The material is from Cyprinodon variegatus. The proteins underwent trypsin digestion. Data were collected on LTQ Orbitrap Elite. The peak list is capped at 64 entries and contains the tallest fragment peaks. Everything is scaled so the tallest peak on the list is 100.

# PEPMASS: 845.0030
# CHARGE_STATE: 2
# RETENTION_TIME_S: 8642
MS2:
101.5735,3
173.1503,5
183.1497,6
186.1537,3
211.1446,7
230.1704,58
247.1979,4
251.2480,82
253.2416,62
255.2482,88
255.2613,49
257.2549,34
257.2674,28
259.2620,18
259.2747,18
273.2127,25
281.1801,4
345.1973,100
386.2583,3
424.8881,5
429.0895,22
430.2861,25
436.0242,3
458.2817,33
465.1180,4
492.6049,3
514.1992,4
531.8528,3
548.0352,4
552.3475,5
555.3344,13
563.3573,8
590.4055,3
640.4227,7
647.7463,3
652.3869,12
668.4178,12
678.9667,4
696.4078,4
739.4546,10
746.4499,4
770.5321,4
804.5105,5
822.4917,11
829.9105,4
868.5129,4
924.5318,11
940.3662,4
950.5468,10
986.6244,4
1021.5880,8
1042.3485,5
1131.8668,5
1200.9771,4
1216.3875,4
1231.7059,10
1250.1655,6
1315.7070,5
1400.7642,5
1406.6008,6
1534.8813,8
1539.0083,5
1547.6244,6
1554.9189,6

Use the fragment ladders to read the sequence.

In neutral form, the 2+ precursor at m/z 845.0030 has a mass of 1687.991 Da.

y ladder as read from the C-terminus, with water plus a proton (19.018) as the base:
y ion 652.3869: +633.3691 = unidentified residues
y ion 822.4917: +170.1048 = tentatively A + V, or G + L/I, order unknown
y ion 950.5468: +128.0551 = Q
y ion 1021.5880: +71.0412 = A
End of the y ladder to MH+: 667.41 = unidentified residues

b ions, from the N-terminus, starting at a proton (1.007):
b1 345.1973: +344.1900 = D with the terminal +229.16
b2 458.2817: +113.0844 = L/I
b3 555.3344: +97.0527 = P
b4 668.4178: +113.0834 = L/I
b5 739.4546: +71.0368 = A
b7 924.5318: +185.0772 = tentatively A + N, or G + Q, order unknown

Across the two ladders, b 924.5318 to the complement of y 822.4917: 57.02 = G
Across the two ladders, b 924.5318 to the complement of y 652.3869: 113.09 = L/I

Result: (+229.16)-DLPLAQGL<633.3691>, incomplete where a mass is shown. Leu and Ile weigh the same, so both are written L.

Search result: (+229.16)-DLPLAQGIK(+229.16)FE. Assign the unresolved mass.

- K(+229.16)FE: calculated 633.369, observed 633.3691
Peptide mass: 1687.991 Da (calculated).

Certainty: 0.99
Matched peaks:
345.1973: b1
230.1704: tag ion
458.2817: b2
430.2861: a2
555.3344: b3
652.3869: y3
668.4178: b4
822.4917: y5
924.5318: b7
739.4546: b5
950.5468: y6
1021.5880: y7
640.4227: a4